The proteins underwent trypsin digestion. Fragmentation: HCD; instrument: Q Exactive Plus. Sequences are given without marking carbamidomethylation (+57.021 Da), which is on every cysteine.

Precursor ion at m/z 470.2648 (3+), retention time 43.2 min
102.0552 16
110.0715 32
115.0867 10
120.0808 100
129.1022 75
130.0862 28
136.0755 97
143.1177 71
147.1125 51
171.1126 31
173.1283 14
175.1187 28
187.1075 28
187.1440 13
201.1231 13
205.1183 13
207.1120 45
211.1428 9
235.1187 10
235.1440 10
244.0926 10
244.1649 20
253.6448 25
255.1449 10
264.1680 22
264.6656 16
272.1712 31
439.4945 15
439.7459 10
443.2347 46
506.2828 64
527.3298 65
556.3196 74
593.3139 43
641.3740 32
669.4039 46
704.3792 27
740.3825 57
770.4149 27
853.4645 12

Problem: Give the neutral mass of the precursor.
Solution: 1407.773 Da, found by subtracting 1.00728 from the m/z and multiplying the difference by 3.

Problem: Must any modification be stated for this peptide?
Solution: Negative.

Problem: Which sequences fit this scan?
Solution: TRNAIIFSPHPR - very strong

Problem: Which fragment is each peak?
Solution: [(110.07, "immonium H"), (120.08, "immonium F"), (175.12, "y1"), (205.12, "y3²⁺"), (235.12, "internal PH"), (253.64, "y4²⁺"), (255.14, "y2-NH3"), (272.17, "y2"), (443.23, "b4"), (506.28, "y4"), (556.32, "b5"), (593.31, "y5"), (669.40, "b6"), (740.38, "y6"), (853.46, "y7")]

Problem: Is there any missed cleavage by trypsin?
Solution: missed=1; after R2.

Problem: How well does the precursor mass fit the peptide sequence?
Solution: The expected m/z is 470.2651, making the error -0.7 ppm.

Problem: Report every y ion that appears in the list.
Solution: y1, y2, y3, y4, y5, y6 and y7.

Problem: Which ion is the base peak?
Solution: m/z 120.0808 is assigned as immonium F, that is, the immonium ion of phenylalanine.